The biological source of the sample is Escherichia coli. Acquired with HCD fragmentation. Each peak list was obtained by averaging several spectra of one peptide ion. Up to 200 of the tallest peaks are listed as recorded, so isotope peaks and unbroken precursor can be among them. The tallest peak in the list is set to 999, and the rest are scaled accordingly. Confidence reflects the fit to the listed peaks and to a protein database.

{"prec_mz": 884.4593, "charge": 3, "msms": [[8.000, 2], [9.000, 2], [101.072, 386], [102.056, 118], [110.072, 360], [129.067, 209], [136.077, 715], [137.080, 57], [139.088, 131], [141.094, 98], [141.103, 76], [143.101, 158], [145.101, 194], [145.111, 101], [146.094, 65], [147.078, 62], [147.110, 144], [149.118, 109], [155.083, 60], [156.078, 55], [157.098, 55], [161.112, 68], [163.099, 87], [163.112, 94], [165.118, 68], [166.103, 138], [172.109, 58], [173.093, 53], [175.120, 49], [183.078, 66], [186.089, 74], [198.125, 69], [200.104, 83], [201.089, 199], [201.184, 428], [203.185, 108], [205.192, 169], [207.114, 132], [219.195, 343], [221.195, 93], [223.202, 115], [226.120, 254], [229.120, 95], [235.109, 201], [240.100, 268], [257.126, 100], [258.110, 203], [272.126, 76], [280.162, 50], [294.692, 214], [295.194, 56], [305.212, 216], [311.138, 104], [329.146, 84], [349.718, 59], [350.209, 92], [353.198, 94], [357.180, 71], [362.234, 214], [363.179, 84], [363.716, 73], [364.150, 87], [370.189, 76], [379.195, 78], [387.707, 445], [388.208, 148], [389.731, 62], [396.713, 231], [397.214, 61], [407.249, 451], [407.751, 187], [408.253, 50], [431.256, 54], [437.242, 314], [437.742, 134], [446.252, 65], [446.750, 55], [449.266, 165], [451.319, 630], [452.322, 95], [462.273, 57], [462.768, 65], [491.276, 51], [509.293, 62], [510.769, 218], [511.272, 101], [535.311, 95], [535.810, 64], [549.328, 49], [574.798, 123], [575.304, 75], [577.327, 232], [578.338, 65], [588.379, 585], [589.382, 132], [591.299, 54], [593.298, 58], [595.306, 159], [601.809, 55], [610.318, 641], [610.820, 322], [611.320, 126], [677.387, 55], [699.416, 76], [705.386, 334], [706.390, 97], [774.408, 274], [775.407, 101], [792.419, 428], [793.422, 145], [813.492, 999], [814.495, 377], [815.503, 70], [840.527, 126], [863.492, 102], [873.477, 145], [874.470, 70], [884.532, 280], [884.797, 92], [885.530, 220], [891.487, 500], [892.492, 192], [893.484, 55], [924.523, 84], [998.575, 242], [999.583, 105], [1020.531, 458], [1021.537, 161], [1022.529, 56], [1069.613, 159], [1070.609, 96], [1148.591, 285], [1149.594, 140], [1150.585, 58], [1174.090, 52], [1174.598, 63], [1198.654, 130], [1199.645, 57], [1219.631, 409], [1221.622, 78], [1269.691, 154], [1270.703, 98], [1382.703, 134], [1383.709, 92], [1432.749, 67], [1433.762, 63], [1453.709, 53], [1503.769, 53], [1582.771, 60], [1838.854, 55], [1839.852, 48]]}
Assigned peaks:
* 101.07 = Q immonium
* 102.06 = E immonium
* 110.07 = H immonium
* 129.07 = int. AG
* 136.08 = Y immonium
* 137.08 = Y immonium 13C
* 172.11 = int. QA-CO
* 173.09 = int. AE-CO
* 183.08 = int. AE-H2O
* 186.09 = int. GQ
* 198.13 = int. QP-CO
* 200.10 = int. QA
* 201.09 = int. AE
* 207.11 = int. AY-CO
* 226.12 = int. QP
* 229.12 = int. VE
* 235.11 = int. AY
* 240.10 = int. EQ-H2O
* 257.13 = int. QQ
* 258.11 = int. EQ
* 272.13 = int. AEA
* 294.69 = y2++
* 295.19 = y2++ 13C
* 305.21 = tag ion
* 311.14 = int. EQA-H2O
* 329.15 = int. EQA
* 350.21 = y3-NH3++
* 357.18 = int. VEQ
* 362.23 = b1
* 363.18 = int. PQH
* 364.15 = int. YAE
* 407.25 = y4++
* 407.75 = y4++ 13C
* 408.25 = y4++ 13C2
* 431.26 = b2-H2O
* 449.27 = b2
* 451.32 = y1
* 452.32 = y1 13C
* 462.77 = y5-NH3++
* 491.28 = y6-NH3++
* 535.31 = y7++
* 535.81 = y7++ 13C
* 549.33 = a3
* 577.33 = b3
* 578.34 = b3 13C
* 588.38 = y2
* 589.38 = y2 13C
* 677.39 = a4
* 699.42 = y3-NH3
* 705.39 = b4
* 706.39 = b4 13C
* 774.41 = b5-H2O
* 775.41 = b5-H2O 13C
* 792.42 = b5
* 793.42 = b5 13C
* 813.49 = y4
* 814.50 = y4 13C
* 815.50 = y4 13C2
* 863.49 = a6
* 873.48 = b6-H2O
* 874.47 = b6-H2O 13C
* 891.49 = b6
* 892.49 = b6 13C
* 893.48 = b6 13C2
* 924.52 = y5-NH3
* 998.58 = y6
* 999.58 = y6 13C
* 1020.53 = b7
* 1021.54 = b7 13C
* 1022.53 = b7 13C2
* 1069.61 = y7
* 1070.61 = y7 13C
* 1148.59 = b8
* 1149.59 = b8 13C
* 1150.59 = b8 13C2
* 1198.65 = y8
* 1199.65 = y8 13C
* 1219.63 = b9
* 1269.69 = y9
* 1270.70 = y9 13C
* 1382.70 = b10
* 1383.71 = b10 13C
* 1432.75 = y10
* 1433.76 = y10 13C
* 1582.77 = b12
Candidate: [iTRAQ8plex]-GSQQSVEQAYAEAGQPQHK[iTRAQ8plex]
Est. probability: 0.99
Modified residues: an iTRAQ 8-plex tag on the N-terminus and an iTRAQ 8-plex tag on K19
Calculated mass: 2650.3561 Da
Bond coverage: 16 of 18
Protein: UDP-N-acetylglucosamine--N-acetylmuramyl-(pentapeptide) pyrophosphoryl-undecaprenol N-acetylglucosamine transferase (murG, P17443)
Species: Escherichia coli